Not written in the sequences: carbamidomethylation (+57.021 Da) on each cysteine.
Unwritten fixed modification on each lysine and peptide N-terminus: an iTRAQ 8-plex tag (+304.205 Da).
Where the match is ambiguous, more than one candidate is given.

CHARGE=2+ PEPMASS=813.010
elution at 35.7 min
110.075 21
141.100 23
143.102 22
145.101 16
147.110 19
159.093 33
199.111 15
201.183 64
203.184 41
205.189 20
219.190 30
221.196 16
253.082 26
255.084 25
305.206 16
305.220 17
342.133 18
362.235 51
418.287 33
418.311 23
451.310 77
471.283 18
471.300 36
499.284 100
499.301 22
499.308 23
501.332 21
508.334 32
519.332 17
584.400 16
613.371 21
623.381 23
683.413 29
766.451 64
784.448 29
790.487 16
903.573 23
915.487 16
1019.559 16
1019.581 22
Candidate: LTLSALVDGK, 90%
Modifications: only the fixed ones
Calculated monoisotopic mass: 1624.0021 Da
Share of listed intensity explained: 15%
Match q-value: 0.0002
Residues whose order the peaks leave open: L1-A5, V7-D8
Matched peaks: {"451.310": "y1", "501.332": "b2-H2O", "508.334": "y2", "790.487": "b5", "903.573": "b6"}

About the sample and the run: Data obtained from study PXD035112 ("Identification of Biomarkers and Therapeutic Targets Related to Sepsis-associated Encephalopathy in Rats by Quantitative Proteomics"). This one is from Rattus norvegicus. The sample: strain: Sprague-Dawley; material: whole brain tissue; time: 24 h after surgery; mixed groups: cecal ligation and puncture sepsis and sham surgery. The sample was digested using trypsin. MS instrument: TripleTOF 5600.